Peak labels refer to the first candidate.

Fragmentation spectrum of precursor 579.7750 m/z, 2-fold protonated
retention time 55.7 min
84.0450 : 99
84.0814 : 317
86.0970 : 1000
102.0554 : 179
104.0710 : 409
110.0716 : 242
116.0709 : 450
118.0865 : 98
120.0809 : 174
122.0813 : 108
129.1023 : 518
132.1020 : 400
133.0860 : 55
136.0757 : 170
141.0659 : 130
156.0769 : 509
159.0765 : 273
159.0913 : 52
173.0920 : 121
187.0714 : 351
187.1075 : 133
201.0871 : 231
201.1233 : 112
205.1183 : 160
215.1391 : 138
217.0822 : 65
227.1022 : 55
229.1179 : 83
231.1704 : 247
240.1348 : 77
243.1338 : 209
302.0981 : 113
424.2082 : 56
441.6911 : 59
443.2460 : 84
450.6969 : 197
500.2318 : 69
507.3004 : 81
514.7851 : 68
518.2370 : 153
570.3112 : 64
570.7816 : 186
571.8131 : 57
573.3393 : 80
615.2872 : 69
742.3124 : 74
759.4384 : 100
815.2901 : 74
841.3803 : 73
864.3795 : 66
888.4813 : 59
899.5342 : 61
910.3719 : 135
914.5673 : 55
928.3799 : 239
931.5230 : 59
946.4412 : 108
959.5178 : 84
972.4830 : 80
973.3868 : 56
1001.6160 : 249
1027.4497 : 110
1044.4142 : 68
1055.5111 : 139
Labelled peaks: 132.1020: y1 +L, 231.1704: y2 +V, 972.4830: y9, 187.0714: b2 +GE, 302.0981: b3 +D, 928.3799: b9, 1027.4497: b10 +V, 864.3795: b9-CH4SO, 910.3719: b9-H2O, 159.0765: a2, 84.0450: imm E-H2O, 86.0970: imm L/I, 102.0554: imm E, 110.0716: imm H
Ranking:
  GEDAM[Oxidation]GHTIVL: 98%
Molecular formula: C48H79N13O18S; Explained intensity: 34%; Bond coverage: 4 of 10; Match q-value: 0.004; Source protein: GTPase IMAP family member 2 (GIMAP2, Q9UG22); Location: 134-144; Stretches of unproven order: G1-E2, A4-I9

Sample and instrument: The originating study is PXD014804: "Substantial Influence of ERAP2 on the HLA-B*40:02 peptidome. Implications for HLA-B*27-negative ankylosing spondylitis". The sample was sourced from Homo sapiens. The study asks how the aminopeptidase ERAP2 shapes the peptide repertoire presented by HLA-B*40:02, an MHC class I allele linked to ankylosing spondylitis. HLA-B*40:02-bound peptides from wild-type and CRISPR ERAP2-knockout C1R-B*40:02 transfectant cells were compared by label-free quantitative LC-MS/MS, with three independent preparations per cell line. Sample conditions: strain: HMy2.C1R transfected with HLA-B*40:02; material: B lymphoblastoid cells; extract: HLA class I-bound peptides (W6/32 immunoaffinity, acid elution). The spectra come from peptides that were not subjected to protease digestion. Acquired on Q Exactive with HCD.